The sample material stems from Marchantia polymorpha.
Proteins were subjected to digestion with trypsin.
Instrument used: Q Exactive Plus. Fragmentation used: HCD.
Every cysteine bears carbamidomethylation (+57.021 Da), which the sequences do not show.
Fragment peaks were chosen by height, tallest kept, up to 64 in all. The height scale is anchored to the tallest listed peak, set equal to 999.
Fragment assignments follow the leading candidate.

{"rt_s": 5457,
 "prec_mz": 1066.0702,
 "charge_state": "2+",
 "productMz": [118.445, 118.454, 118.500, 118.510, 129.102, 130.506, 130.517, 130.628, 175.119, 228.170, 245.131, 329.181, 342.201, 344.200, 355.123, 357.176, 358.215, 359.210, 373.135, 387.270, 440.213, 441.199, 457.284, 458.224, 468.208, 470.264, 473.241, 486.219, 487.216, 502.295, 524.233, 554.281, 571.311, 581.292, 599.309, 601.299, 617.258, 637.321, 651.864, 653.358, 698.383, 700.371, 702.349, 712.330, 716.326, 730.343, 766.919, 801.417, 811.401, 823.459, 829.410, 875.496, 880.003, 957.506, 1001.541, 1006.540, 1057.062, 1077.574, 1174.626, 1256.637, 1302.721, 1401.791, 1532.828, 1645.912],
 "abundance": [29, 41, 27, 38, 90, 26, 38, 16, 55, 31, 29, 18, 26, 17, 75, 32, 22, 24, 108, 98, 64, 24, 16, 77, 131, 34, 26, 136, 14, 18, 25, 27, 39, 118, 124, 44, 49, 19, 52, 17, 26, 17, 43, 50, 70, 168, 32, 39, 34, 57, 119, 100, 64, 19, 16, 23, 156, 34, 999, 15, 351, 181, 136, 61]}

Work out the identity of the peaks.
y1 +R (175.119), y3 +VI (387.270), y4 +D (502.295), y7 +PYL (875.496), y8 +M (1006.540), y9 +A (1077.574), y10 +P (1174.626), y11 +K (1302.721), y11^2+ (651.864), y12 +V (1401.791), y13 +M (1532.828), y13^2+ (766.919), y14 +L (1645.912), y14^2+ (823.459), y15^2+ +I (880.003), y18^2+ +GAD (1001.541), b4 (373.135), b5 +I (486.219), b6 +L (599.309), b7 +M (730.343), b8 +V (829.410), b9 +K (957.506), b12 +PAM (1256.637), b4-18 (355.123), b5-18 (468.208), b6-18 (581.292), b7-18 (712.330), b8-18 (811.401), a5 (458.224), a6 (571.311), a7 (702.349), a8 (801.417), precursor-18^2+ (1057.062), int. VK (228.170), int. LM (245.131), int. DIL (342.201), int. LMV (344.200), int. GADI (357.176), int. ILM (358.215), int. MVK (359.210), int. ILMV (457.284), int. DILM (473.241)

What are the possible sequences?
EGADILMVKPAMPYLDVIR
P(correct): 99%
Not ruled out: none

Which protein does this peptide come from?
Delta-aminolevulinic acid dehydratase (AXG93_2960s1030, A0A176W9Z2), residues 361 to 379; it is shared, with other genes numbering 1.

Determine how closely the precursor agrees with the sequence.
Calculated m/z 1066.0681 implies an error of +1.9 ppm.